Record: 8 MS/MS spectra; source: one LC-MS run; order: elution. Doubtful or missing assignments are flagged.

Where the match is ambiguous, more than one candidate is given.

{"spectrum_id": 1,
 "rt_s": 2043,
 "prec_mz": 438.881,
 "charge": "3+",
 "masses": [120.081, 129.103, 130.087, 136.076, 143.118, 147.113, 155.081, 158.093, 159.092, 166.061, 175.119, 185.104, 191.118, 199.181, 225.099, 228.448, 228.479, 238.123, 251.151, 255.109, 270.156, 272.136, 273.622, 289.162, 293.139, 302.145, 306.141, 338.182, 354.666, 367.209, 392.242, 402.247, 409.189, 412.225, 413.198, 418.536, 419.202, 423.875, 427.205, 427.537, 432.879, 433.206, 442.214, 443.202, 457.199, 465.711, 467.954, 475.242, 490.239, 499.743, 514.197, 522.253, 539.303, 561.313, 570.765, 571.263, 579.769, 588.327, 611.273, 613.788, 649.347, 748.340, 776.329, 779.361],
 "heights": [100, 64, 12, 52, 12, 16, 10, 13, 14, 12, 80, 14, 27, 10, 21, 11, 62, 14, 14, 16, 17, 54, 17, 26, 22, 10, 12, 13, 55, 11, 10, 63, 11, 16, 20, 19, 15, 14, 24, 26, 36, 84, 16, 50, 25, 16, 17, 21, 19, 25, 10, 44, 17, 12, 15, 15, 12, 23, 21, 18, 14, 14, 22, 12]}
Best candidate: AFRDVYHLNR, carrying an aluminium ion in place of three protons (+23.958 Da) at an undetermined site
Reliability: high
Lower-ranked matches: none in contention
Explained peaks:
175.12,y1
289.16,y2
402.25,y3
539.30,y4
270.16,y4++
514.20,b4
776.33,b6
457.20,b7++
570.77,b9++
158.09,y1-NH3
272.14,y2-NH3
613.79,y9-NH3++
191.12,a2
748.34,a6
432.88,parent-H2O+++
433.21,parent-NH3+++
251.15,int HL
120.08,F immonium
136.08,Y immonium
571.26,b9++ M+1

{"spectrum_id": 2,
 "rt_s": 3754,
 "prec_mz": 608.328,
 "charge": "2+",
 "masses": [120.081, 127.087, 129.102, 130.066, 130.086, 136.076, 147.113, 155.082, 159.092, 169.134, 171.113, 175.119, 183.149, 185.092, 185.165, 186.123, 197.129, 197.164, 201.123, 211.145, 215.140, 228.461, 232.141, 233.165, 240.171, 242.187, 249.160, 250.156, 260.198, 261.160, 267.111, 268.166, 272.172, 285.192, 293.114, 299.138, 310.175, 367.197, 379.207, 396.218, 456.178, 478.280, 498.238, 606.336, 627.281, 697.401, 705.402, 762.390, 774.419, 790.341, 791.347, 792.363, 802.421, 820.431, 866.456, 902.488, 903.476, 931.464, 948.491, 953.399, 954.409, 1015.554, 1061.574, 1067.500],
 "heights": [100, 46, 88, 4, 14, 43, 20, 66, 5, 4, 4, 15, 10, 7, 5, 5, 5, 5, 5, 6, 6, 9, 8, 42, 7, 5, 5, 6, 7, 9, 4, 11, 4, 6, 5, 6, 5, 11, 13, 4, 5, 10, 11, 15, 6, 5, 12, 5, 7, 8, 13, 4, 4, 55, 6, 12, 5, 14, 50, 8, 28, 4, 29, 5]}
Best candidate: GPLQS[Formyl]VQVFGR
Reliability: high
Lower-ranked matches: none in contention
Species: Homo sapiens
Explained peaks:
175.12,y1
232.14,y2
379.21,y3
478.28,y4
606.34,y5
705.40,y6
820.43,y7
948.49,y8
1061.57,y9
155.08,b2
268.17,b3
802.42,y7-H2O
931.46,y8-NH3
250.16,b3-H2O
127.09,a2
240.17,a3
183.15,int PL-CO
211.15,int PL
120.08,F immonium

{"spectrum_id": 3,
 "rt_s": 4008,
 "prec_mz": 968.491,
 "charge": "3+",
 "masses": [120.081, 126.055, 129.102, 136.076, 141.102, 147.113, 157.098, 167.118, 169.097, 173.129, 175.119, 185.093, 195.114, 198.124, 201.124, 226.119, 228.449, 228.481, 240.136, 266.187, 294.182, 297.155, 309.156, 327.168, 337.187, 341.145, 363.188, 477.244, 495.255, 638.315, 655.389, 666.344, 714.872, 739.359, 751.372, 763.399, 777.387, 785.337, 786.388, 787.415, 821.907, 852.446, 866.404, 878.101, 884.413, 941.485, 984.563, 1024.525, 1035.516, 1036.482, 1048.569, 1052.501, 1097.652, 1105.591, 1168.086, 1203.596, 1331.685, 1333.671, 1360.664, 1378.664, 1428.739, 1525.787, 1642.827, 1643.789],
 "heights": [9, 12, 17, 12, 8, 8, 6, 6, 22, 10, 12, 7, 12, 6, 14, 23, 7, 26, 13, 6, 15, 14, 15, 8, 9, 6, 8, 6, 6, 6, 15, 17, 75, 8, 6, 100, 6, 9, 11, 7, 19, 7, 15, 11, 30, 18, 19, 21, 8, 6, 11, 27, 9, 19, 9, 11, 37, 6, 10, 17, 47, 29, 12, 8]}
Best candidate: GDGYPGVPGPRGLPGPPGPM[Oxidation]GLRGVGDTGAK via the M+1 peak
Reliability: low
Lower-ranked matches: none in contention
Explained peaks:
147.11,y1
1331.69,y14
666.34,y14++
1428.74,y15
714.87,y15++
1525.79,y16
763.40,y16++
129.10,y1-H2O
201.12,y2-NH3
1035.52,b11-H2O
1036.48,b11-NH3
1360.66,b15-NH3
777.39,b17-H2O++
157.10,int GV
167.12,int PP-CO
195.11,int PP
309.16,int GPPG
136.08,Y immonium

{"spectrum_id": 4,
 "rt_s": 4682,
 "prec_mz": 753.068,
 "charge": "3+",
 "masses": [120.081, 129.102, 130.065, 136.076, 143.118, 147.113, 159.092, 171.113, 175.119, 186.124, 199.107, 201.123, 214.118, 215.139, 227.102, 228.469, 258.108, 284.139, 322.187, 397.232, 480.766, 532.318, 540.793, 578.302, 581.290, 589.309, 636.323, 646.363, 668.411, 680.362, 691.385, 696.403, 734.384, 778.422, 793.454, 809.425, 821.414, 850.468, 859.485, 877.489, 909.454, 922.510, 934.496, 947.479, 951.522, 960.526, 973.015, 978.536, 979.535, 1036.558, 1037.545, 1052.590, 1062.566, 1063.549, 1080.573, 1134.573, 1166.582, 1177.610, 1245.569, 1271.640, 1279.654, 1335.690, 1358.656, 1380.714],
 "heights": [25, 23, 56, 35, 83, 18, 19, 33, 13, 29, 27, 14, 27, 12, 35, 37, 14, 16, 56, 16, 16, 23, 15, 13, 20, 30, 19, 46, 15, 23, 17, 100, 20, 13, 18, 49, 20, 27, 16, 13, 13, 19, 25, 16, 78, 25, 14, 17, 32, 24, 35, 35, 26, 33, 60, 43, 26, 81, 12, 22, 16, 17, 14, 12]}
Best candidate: IRLSPEPWTPETGLVTDAFK
Reliability: high
Lower-ranked matches: none in contention
Explained peaks:
147.11,y1
581.29,y5
680.36,y6
850.47,y8
951.52,y9
1177.61,y11
589.31,y11++
696.40,b6
793.45,b7
397.23,b7++
979.54,b8
1080.57,b9
540.79,b9++
129.10,y1-H2O
934.50,y9-NH3
1062.57,b9-H2O
1063.55,b9-NH3
668.41,a6
1052.59,a9
120.08,F immonium
159.09,W immonium
Probable co-eluting peptide: NVVHQLSVTLEDLYNGATRK (3+), giving b2 214.12, y5 532.32, b5 578.30, y6 646.36, b6 691.39, b7 778.42, y7 809.43, b8 877.49, y8 922.51, b9 978.54, y10 1166.58, b12 1335.69, y12 1380.71

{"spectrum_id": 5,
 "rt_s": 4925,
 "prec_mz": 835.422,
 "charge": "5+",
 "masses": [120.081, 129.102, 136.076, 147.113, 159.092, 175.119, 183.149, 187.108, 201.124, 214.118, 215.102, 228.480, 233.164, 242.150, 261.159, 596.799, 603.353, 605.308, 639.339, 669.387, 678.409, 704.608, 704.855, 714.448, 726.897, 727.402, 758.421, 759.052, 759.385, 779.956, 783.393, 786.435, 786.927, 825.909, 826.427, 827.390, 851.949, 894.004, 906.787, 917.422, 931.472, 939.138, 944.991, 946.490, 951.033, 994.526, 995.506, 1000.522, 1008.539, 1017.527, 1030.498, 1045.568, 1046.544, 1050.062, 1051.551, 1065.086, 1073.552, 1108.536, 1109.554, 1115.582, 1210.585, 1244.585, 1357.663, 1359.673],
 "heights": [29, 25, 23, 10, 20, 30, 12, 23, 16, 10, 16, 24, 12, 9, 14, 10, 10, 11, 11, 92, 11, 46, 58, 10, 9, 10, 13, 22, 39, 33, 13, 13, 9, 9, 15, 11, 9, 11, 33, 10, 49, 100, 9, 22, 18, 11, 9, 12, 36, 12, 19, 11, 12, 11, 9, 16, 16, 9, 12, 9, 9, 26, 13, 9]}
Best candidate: DVIKFPEWNDLPPGTSQENIPVRPVVMNSEMWYKR via the M+1 peak
Reliability: low
Lower-ranked matches: none in contention
Explained peaks:
175.12,y1
783.39,y5
946.49,y15++
1359.67,y23++
906.79,y23+++
939.14,y24+++
215.10,b2
603.35,b5
1244.59,b10
1357.66,b11
994.53,y16-NH3++
1051.55,y17-NH3++
187.11,a2
120.08,F immonium
136.08,Y immonium
159.09,W immonium

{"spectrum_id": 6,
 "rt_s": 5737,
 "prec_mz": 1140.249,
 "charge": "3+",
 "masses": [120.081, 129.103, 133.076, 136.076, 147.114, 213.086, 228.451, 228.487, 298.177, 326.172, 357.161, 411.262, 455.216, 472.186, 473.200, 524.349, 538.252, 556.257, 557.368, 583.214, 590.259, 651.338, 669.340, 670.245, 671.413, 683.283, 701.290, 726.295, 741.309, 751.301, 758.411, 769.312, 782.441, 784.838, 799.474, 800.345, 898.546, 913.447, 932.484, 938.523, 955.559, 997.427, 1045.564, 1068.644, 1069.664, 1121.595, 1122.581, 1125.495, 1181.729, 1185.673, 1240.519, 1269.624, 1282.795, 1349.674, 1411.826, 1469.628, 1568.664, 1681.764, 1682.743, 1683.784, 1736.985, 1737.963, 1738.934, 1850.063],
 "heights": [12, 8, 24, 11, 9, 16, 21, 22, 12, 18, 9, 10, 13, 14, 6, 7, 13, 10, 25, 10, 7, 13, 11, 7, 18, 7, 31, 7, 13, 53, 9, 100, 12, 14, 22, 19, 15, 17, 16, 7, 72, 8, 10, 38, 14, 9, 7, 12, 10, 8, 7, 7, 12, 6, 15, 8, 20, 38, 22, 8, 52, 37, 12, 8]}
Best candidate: HSENDSVPMQDTQVLPDIETLIGVQNPSLLK via the M+1 peak
Reliability: very high
Lower-ranked matches: none in contention
Species: Homo sapiens
Explained peaks:
147.11,y1
557.37,y5
671.41,y6
799.47,y7
898.55,y8
955.56,y9
1068.64,y10
1181.73,y11
1282.80,y12
1411.83,y13
1736.99,y16
1850.06,y17
583.21,b5
670.25,b6
769.31,b7
1568.66,b14
784.84,b14++
1681.76,b15
129.10,y1-H2O
782.44,y7-NH3
938.52,y9-NH3
751.30,b7-H2O
726.30,b13-H2O++
213.09,int PD
298.18,int PSL
326.17,int LPD
357.16,int PMQ
411.26,int PSLL
455.22,int PDIE
472.19,int PMQD
473.20,int QDTQ
701.29,int PMQDTQ

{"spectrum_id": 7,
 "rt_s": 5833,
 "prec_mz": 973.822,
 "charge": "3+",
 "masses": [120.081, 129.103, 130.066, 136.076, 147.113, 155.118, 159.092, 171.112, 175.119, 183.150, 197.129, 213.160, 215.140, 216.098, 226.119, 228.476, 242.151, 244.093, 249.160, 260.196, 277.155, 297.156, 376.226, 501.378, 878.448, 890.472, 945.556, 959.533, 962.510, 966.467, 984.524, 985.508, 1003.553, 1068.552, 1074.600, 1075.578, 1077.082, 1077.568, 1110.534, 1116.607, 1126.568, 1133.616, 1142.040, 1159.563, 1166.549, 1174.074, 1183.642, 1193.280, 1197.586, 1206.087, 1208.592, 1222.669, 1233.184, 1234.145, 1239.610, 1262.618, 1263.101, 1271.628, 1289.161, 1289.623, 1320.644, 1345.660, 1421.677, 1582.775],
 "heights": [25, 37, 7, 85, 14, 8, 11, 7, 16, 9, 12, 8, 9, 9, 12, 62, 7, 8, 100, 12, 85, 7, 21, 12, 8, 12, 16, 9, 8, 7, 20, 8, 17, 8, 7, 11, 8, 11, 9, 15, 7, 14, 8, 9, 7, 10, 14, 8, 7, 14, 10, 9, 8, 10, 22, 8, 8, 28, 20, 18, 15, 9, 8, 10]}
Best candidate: YLVM[Oxidation]DEADRILNMDFETEVDKILK via the M+3 peak
Reliability: moderate
Lower-ranked matches: YLVMDEADRILNM[Oxidation]DFETEVDKILK via the M+3 peak (very low)
Species: Homo sapiens
Explained peaks, taking the likeliest candidate:
147.11,y1
260.20,y2
501.38,y4
945.56,y8
1074.60,y9
1075.58,y18++
1197.59,y20++
1320.64,y22++
277.16,b2
376.23,b3
129.10,y1-H2O
1262.62,y21-NH3++
1142.04,b19-H2O++
249.16,a2
213.16,int LV
120.08,F immonium
136.08,Y immonium

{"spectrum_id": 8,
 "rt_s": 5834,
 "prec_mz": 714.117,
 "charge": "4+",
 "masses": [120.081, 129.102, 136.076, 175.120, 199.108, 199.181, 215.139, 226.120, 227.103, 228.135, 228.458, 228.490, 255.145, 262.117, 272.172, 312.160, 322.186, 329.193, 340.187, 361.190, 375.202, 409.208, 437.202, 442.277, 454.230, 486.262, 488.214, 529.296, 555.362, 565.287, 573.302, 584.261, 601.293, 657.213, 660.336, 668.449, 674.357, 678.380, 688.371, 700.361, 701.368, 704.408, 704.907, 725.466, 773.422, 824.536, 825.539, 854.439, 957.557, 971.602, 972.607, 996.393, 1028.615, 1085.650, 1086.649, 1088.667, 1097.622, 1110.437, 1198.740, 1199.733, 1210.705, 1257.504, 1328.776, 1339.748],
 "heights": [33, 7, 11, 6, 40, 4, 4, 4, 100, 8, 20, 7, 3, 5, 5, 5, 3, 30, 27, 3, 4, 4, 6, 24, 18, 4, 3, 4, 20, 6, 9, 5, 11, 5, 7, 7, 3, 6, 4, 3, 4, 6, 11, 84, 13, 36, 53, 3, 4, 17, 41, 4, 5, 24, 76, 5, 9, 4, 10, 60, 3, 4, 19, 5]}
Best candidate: VSDKVMIPQDEYPEINFVGLLIGPR + an aluminium ion in place of three protons (+23.958 Da) (site open)
Reliability: high
Lower-ranked matches: none in contention
Species: Homo sapiens
Explained peaks:
175.12,y1
272.17,y2
329.19,y3
442.28,y4
555.36,y5
668.45,y6
725.47,y7
824.54,y8
971.60,y9
1085.65,y10
1198.74,y11
529.30,b5
660.34,b6
773.42,b7
255.15,y2-NH3
704.41,y13-NH3++
340.19,int PEI
361.19,int NFV
375.20,int INF
454.23,int PEIN
657.21,int PQD[Cation:Al]EY
700.36,int PEINFV
120.08,F immonium
136.08,Y immonium

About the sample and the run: The sample comes from Homo sapiens. Sample details: strain: HEK-293T; material: nuclear extract; extract: mNeonGreen-Trap immunoprecipitation. Digested with trypsin. For these measurements the instrument was Orbitrap Exploris 480 and fragmentation was done by HCD.